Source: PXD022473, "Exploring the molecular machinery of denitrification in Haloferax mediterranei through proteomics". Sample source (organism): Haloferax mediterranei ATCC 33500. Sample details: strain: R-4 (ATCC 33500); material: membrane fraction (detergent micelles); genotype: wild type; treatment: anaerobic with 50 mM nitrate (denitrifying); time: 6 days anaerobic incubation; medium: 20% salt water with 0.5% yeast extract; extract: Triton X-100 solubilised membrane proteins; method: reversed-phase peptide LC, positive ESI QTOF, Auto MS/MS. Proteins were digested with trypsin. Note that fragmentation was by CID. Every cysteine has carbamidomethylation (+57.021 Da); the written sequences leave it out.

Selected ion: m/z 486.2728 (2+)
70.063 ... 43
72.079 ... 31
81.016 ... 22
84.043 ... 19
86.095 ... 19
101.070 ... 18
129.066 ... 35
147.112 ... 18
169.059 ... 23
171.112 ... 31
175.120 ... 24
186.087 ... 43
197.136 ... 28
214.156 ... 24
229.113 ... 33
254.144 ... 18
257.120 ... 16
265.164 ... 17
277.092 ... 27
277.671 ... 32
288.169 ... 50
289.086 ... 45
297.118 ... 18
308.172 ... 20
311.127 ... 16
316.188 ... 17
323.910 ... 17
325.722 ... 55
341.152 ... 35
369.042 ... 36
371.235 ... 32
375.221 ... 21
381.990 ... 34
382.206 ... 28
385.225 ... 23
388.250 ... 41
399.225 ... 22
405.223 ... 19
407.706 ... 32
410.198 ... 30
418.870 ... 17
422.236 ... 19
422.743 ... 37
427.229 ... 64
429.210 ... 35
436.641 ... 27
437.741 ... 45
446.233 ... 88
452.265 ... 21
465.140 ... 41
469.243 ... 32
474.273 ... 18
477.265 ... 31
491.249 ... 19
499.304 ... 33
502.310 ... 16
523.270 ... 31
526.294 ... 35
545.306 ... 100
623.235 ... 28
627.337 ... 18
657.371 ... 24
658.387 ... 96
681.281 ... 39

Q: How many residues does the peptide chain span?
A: Peptide length = 10 residues.

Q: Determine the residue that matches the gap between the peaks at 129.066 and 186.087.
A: Observed 57.021, residue mass 57.021, matched to glycine (G).

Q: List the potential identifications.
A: GAGQLVEAAR (90%)

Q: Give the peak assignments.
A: 545.306 is y5 | 658.387 is y6 | 446.233 is y4 | 427.229 is b5 | 186.087 is b3 | 129.066 is b2 | 526.294 is b6 | 429.210 is y4-17 | 477.265 is precursor-18^2 | 72.079 is imm. V | 410.198 is b5-17 | 175.120 is y1 | 86.095 is imm. L/I | 422.236 is y8^2 | 84.043 is imm. E-18 | 297.118 is b4-17 | 101.070 is a2

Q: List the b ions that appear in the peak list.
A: b2, b3, b5 and b6.